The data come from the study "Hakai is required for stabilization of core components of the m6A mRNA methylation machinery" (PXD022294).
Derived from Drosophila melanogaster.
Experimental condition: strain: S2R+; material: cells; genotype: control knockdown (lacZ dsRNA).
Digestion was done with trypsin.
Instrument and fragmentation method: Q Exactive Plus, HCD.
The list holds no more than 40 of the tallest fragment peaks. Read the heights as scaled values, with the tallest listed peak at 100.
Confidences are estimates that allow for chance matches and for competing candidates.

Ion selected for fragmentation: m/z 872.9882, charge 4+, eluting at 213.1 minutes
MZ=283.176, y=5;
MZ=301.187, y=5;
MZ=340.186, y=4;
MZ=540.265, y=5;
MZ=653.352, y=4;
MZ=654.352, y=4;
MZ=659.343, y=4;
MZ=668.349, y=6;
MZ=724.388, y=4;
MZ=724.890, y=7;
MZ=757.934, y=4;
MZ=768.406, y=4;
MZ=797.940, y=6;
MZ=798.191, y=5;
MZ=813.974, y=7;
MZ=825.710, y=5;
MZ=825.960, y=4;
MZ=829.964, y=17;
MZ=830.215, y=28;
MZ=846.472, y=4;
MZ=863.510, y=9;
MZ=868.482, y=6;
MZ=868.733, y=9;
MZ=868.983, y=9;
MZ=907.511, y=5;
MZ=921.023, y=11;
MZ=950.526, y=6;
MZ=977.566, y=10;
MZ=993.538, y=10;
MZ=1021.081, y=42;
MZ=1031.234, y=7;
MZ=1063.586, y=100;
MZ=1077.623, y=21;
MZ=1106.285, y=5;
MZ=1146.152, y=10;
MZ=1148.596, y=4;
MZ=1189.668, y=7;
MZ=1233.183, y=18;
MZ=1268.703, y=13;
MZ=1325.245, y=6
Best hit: ATKPLEEALASSHLSLDVINQVILFGGGTRVPR
P(correct): 99%
Modified residues: none
Error: +2.5 ppm
Explained intensity: 93%
Fragment matches:
MZ=283.176, y=5, assignment=b3-H2O;
MZ=301.187, y=5, assignment=b3;
MZ=340.186, y=4, assignment=internal PLE;
MZ=540.265, y=5, assignment=internal PLEEA;
MZ=653.352, y=4, assignment=internal PLEEAL;
MZ=654.352, y=4, assignment=n/a;
MZ=659.343, y=4, assignment=b13-H2O 2+;
MZ=668.349, y=6, assignment=b13 2+;
MZ=724.388, y=4, assignment=n/a;
MZ=724.890, y=7, assignment=b14 2+;
MZ=757.934, y=4, assignment=n/a;
MZ=768.406, y=4, assignment=b15 2+;
MZ=797.940, y=6, assignment=y30 4+;
MZ=798.191, y=5, assignment=y30 4+ M+1;
MZ=813.974, y=7, assignment=y15 2+;
MZ=825.710, y=5, assignment=n/a;
MZ=825.960, y=4, assignment=n/a;
MZ=829.964, y=17, assignment=y31 4+;
MZ=830.215, y=28, assignment=y31 4+ M+1;
MZ=846.472, y=4, assignment=n/a;
MZ=863.510, y=9, assignment=y16 2+;
MZ=868.482, y=6, assignment=precursor-H2O 4+;
MZ=868.733, y=9, assignment=precursor-NH3 4+;
MZ=868.983, y=9, assignment=precursor-NH3 4+ M+1;
MZ=907.511, y=5, assignment=y26 3+;
MZ=921.023, y=11, assignment=y17 2+;
MZ=950.526, y=6, assignment=y27 3+;
MZ=977.566, y=10, assignment=y18 2+;
MZ=993.538, y=10, assignment=y28 3+;
MZ=1021.081, y=42, assignment=y19 2+;
MZ=1031.234, y=7, assignment=y29 3+;
MZ=1063.586, y=100, assignment=y30 3+;
MZ=1077.623, y=21, assignment=y20 2+;
MZ=1106.285, y=5, assignment=y31 3+;
MZ=1146.152, y=10, assignment=y21 2+;
MZ=1148.596, y=4, assignment=n/a;
MZ=1189.668, y=7, assignment=y22 2+;
MZ=1233.183, y=18, assignment=y23 2+;
MZ=1268.703, y=13, assignment=y24 2+;
MZ=1325.245, y=6, assignment=y25 2+